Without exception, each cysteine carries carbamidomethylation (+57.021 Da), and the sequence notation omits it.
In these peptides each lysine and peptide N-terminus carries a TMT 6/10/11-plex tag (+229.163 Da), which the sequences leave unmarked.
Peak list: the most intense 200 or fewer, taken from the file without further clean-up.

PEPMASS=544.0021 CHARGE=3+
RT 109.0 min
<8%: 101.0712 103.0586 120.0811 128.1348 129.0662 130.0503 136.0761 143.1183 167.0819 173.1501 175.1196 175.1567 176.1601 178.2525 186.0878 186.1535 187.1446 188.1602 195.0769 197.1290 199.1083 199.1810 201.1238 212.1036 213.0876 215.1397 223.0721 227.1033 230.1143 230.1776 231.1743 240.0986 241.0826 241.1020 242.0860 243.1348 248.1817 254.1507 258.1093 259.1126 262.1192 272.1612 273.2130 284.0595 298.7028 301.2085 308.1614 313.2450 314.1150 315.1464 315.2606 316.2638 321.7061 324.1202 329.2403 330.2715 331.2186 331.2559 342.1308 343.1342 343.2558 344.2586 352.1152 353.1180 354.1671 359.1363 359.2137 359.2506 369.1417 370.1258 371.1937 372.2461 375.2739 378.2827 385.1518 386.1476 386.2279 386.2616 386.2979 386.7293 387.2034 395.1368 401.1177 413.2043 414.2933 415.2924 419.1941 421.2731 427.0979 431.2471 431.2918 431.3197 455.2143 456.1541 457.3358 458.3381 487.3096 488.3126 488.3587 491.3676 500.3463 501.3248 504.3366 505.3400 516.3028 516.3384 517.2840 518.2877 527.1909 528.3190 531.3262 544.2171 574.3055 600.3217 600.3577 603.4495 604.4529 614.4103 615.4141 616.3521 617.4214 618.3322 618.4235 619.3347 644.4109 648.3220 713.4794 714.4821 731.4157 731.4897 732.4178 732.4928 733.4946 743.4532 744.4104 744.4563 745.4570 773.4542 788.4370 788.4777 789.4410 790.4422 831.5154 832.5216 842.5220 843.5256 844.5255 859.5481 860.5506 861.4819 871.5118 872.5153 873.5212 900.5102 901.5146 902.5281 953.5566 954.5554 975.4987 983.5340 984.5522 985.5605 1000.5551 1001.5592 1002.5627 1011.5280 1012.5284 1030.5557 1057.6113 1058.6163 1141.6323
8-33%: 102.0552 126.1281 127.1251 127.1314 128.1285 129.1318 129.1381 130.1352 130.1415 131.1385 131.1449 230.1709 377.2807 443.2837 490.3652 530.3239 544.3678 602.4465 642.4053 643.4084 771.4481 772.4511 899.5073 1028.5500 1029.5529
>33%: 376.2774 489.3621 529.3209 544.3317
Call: LADIEQEILK
Confidence: 0.99
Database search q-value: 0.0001; Species: Desulfitobacterium hafniense; Precursor neutral mass: 1628.984 Da; Stretches of unproven order: none
Peak labels:
529.3209 → b3
489.3621 → y2
376.2774 → y1
642.4053 → b4
771.4481 → b5
530.3239 → b3 M+1
230.1709 → cleaved tag
490.3652 → y2 M+1
772.4511 → b5 M+1
643.4084 → b4 M+1
602.4465 → y3
129.1381 → tag reporter
129.1318 → tag reporter
131.1449 → tag reporter
130.1415 → tag reporter
127.1251 → tag reporter
102.0552 → Imm-E
126.1281 → tag reporter
899.5073 → b6
130.1352 → tag reporter
1028.5500 → b7
128.1285 → tag reporter
127.1314 → tag reporter
377.2807 → y1 M+1
1029.5529 → b7 M+1
131.1385 → tag reporter
240.0986 → internal EQ-H2O
128.1348 → tag reporter
603.4495 → y3 M+1
258.1093 → internal EQ
900.5102 → b6 M+1
731.4897 → y4
343.2558 → b1
414.2933 → b2
1030.5557 → b7 M+2
773.4542 → b5 M+2
743.4532 → a5
101.0712 → Imm-Q
732.4928 → y4 M+1
531.3262 → b3 M+2
644.4109 → b4 M+2
491.3676 → y2 M+2
744.4563 → a5 M+1
901.5146 → b6 M+2
1000.5551 → a7
315.2606 → a1
415.2924 → b2 M+1
871.5118 → a6
614.4103 → a4
231.1743 → cleaved tag M+1
872.5153 → a6 M+1
1001.5592 → a7 M+1
215.1397 → internal IE-CO
1002.5627 → a7 M+2
713.4794 → y4-H2O
842.5220 → y5-NH3
421.2731 → y5-H2O 2+
604.4529 → y3 M+2
843.5256 → y5-NH3 M+1
230.1143 → internal EQ-CO
615.4141 → a4 M+1
243.1348 → internal IE
859.5481 → y5
1011.5280 → b7-NH3
386.2979 → a2
241.1020 → internal EQ-H2O M+1
860.5506 → y5 M+1
344.2586 → b1 M+1
714.4821 → y4-H2O M+1
259.1126 → internal EQ M+1
359.2506 → y1-NH3
378.2827 → y1 M+2
733.4946 → y4 M+2
873.5212 → a6 M+2
501.3248 → a3
1012.5284 → b7-NH3 M+1
745.4570 → a5 M+2
844.5255 → y5-NH3 M+2
316.2638 → a1 M+1
1141.6323 → b8
371.1937 → internal IEQ
103.0586 → Imm-E M+1

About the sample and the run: Taxonomy: Desulfitobacterium hafniense DCB-2. Conditions of this sample: strain: DCB-2; material: cells; extract: OFF-Gel peptide fraction; fraction: 01. Peptides were produced with trypsin as the protease. Precursors were fragmented using HCD; instrument: Orbitrap Fusion Lumos.